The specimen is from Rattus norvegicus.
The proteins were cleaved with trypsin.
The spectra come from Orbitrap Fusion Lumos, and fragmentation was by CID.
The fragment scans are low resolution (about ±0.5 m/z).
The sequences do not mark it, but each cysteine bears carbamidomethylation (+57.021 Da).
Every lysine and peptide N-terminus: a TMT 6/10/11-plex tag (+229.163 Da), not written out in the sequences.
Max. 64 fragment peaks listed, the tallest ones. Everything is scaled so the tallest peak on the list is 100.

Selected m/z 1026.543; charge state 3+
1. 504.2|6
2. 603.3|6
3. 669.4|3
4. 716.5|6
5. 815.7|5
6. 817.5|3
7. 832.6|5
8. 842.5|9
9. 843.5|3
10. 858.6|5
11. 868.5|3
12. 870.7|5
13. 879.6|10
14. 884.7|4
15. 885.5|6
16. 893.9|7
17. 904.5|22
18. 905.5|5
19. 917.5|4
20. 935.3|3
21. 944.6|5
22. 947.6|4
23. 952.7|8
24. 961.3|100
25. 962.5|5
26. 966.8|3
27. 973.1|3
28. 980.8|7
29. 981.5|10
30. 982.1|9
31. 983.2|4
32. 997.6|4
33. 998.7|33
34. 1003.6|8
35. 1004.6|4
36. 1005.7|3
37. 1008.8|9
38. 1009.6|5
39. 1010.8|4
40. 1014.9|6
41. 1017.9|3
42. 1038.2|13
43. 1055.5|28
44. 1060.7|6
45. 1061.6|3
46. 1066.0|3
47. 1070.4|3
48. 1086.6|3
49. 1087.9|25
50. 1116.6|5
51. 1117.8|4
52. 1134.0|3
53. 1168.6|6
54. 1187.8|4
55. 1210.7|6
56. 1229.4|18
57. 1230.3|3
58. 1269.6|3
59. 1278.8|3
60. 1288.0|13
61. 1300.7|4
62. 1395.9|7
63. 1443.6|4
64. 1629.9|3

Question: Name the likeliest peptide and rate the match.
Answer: GLGLVYDLGSEQDQQELVSTLVDTLR (99%)

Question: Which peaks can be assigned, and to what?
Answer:
504.2	y4
603.3	y5
716.5	y6
817.5	y7
904.5	y8
1003.6	y9
1116.6	y10
1066.0	y19++
669.4	b5
832.6	b6
947.6	b7
1060.7	b8
1038.2	b17++
1087.9	b18++
1288.0	b22++
1395.9	b24++
1229.4	b21-H2O++
905.5	y8 13C
1004.6	y9 13C
1061.6	b8 13C

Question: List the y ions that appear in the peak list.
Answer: y4, y5, y6, y7, y8, y9, y10 and y19.